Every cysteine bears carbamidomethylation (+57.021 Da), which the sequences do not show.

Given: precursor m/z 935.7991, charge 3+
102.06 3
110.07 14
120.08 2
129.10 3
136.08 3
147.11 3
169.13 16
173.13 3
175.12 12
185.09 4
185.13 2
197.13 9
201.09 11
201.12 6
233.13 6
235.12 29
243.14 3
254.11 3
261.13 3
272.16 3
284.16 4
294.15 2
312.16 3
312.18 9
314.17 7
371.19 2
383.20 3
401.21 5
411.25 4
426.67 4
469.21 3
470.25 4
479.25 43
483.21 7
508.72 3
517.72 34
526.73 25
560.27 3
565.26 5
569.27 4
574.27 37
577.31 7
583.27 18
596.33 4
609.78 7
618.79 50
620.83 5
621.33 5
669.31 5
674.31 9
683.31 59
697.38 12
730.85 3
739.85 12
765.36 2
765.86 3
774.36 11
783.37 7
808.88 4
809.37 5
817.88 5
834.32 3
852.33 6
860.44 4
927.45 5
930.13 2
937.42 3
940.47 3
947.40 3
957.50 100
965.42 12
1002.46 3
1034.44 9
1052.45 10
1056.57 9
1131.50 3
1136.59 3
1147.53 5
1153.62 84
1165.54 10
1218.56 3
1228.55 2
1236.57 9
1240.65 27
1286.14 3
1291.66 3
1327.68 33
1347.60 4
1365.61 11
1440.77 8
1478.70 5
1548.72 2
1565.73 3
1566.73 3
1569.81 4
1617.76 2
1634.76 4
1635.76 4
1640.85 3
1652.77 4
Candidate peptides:
- HPSHDYDISLAELSSPVPYTNAVHR	0.99
Modifications: none | Elemental formula: C124H185N35O40 | Calculated mass: 2804.3518 Da | Backbone bonds with an ion: 18 of 24 | Precursor neutral mass: 2804.375 Da
Peaks accounted for:
102.06  imm(E)
110.07  imm(H)
136.08  imm(Y)
169.13  int(PV-CO)
173.13  int(IS-CO)
175.12  y1
185.09  int(PS)
185.13  int(LA)
197.13  int(PV)
201.09  int(AE)
201.12  int(IS)
233.13  int(PY-CO)
235.12  b2
243.14  int(EL)
261.13  int(PY)
272.16  int(SLA)
284.16  int(SPV)
312.18  y2
314.17  int(LAE)
371.19  int(SSPV)
401.21  int(SLAE)
411.25  y3
426.67  b7++
470.25  y8-H2O++
479.25  y8++
483.21  b8++
517.72  b9-H2O++
526.73  b9++
574.27  b10-H2O++
577.31  y10++
583.27  b10++
596.33  y5
609.78  b11-H2O++
618.79  b11++
620.83  y11++
621.33  y11++ 13C
674.31  b12-H2O++
683.31  b12++
697.38  y6
730.85  b13-H2O++
739.85  b13++
774.36  b14-H2O++
783.37  b14++
817.88  b15-H2O++
834.32  b7-H2O
852.33  b7
860.44  y7
930.13  precursor-NH3+++
937.42  a8
940.47  y8-NH3
947.40  b8-H2O
957.50  y8
965.42  b8
1034.44  b9-H2O
1052.45  b9
1056.57  y9
1136.59  y10-NH3
1147.53  b10-H2O
1153.62  y10
1165.54  b10
1218.56  b11-H2O
1236.57  b11
1240.65  y11
1286.14  y23++
1327.68  y12
1347.60  b12-H2O
1365.61  b12
1440.77  y13
1478.70  b13
1565.73  b14
1566.73  b14 13C
1569.81  y14
1634.76  b15-H2O
1635.76  b15-H2O 13C
1640.85  y15
1652.77  b15

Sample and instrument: Origin (species): Homo sapiens. Recorded for this sample: material: saliva; clinical group: healthy; fraction: 7. Protease for the digest: trypsin. Fragment ions were generated by HCD.